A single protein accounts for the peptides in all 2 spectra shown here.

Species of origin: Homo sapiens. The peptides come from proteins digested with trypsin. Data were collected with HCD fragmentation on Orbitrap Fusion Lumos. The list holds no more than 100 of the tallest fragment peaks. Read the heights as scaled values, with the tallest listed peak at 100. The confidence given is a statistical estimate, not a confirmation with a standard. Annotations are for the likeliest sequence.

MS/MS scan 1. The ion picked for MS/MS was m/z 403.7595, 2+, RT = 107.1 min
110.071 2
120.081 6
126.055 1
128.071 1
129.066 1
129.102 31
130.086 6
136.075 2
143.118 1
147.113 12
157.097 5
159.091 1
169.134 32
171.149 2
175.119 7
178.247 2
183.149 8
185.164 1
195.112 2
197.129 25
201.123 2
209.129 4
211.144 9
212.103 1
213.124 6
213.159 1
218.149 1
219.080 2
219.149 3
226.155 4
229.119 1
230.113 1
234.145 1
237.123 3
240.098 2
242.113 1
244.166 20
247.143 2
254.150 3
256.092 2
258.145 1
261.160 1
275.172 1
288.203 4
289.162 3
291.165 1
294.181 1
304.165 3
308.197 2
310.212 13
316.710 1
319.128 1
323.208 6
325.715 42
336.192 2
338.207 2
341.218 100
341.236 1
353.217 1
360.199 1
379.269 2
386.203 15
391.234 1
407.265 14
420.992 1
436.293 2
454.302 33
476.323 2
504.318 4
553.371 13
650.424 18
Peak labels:
147.113 → y1
244.166 → y2
341.218 → y3
454.302 → y4
553.371 → y5
650.424 → y6
325.715 → y6^2+
157.097 → b1
254.150 → b2
353.217 → b3
130.086 → y1-NH3
323.208 → y3-H2O
436.293 → y4-H2O
129.102 → a1
226.155 → a2
169.134 → internal-PV-CO
183.149 → internal-LP-CO
185.164 → internal-VL-CO
195.112 → internal-PP
197.129 → internal-PV
211.144 → internal-LP
213.159 → internal-VL
308.197 → internal-LPP
310.212 → internal-PVL
407.265 → internal-PVLP
504.318 → internal-PVLPP
First choice: (carb)-LPVLPPK
Estimated confidence: high, 90%

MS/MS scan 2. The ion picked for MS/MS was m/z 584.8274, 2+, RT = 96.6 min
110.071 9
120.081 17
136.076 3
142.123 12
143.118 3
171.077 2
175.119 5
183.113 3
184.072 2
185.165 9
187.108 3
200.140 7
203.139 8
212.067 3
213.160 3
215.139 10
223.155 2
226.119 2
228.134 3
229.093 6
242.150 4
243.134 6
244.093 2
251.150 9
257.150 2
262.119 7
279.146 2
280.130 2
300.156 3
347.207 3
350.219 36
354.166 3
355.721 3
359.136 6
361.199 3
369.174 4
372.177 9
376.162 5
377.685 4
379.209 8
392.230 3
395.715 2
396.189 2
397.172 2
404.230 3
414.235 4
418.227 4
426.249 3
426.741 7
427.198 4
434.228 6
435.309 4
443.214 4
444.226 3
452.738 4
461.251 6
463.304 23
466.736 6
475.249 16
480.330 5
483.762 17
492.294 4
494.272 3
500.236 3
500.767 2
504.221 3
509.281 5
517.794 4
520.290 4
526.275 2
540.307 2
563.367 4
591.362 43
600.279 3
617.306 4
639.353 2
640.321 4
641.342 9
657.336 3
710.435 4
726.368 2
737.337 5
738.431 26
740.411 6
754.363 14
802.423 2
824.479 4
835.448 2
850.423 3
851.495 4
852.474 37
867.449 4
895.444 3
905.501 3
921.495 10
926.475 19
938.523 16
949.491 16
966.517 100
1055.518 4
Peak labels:
203.139 → y2
213.160 → b2
350.219 → b3
463.304 → b4
591.362 → b5
738.431 → b6
852.474 → b7
426.741 → b7^2+
966.517 → b8
483.762 → b8^2+
540.307 → b9^2+
300.156 → y3-NH3
835.448 → b7-NH3
418.227 → b7-NH3^2+
949.491 → b8-NH3
475.249 → b8-NH3^2+
185.165 → a2
435.309 → a4
563.367 → a5
710.435 → a6
824.479 → a7
938.523 → a8
200.140 → internal-NI-CO
223.155 → internal-IH-CO
228.134 → internal-NI
229.093 → internal-NN
242.150 → internal-LQ
251.150 → internal-IH
262.119 → internal-FN
376.162 → internal-FNN
379.209 → internal-HLQ
492.294 → internal-IHLQ
504.221 → internal-QFNN
526.275 → internal-HLQF
110.071 → imm(H)
120.081 → imm(F)
First choice: VIHLQFNNIA
Estimated confidence: very high, 99%

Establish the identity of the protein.
Mimecan (OGN, P20774).

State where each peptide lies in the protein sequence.
LPVLPPK (182-188), VIHLQFNNIA (238-247).

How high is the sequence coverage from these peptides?
They account for 17 of the protein's 298 residues (6%).